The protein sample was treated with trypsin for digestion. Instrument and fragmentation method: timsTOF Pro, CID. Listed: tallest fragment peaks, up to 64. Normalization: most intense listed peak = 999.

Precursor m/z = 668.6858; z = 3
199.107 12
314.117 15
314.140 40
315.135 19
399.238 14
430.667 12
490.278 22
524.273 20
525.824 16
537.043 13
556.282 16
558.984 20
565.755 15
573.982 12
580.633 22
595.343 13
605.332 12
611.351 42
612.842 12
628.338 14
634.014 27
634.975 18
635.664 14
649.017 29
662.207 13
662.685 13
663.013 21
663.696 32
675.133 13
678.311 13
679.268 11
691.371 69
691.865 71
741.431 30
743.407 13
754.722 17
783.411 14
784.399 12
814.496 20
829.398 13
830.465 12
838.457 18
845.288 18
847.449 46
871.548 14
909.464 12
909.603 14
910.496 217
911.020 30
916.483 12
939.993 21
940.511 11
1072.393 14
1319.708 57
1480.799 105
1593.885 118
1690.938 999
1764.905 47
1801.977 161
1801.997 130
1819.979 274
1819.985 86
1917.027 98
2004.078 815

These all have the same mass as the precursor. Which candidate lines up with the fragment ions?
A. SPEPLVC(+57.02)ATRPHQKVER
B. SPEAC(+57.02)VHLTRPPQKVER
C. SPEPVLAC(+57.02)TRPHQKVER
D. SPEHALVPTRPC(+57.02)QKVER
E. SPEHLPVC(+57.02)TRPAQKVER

A. The counts of b and y ions that match are 11 for A, 5 for B, 8 for C, 6 for D and 5 for E.

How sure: confident
Peak annotations: y10^2 = 611.351, y11^2 +C(+57.02) = 691.371, y12 +V = 1480.799, y13 +L = 1593.885, y14 +P = 1690.938, y15 +E = 1819.979, y15^2 = 910.496, y16 +P = 1917.027, b3 +SPE = 314.140, b5 +PL = 524.273, b10^2 = 556.282, y15-H2O = 1801.977, b6-H2O = 605.332, precursor-H2O^3 = 662.685, precursor-NH3^3 = 663.013, precursor = 2004.078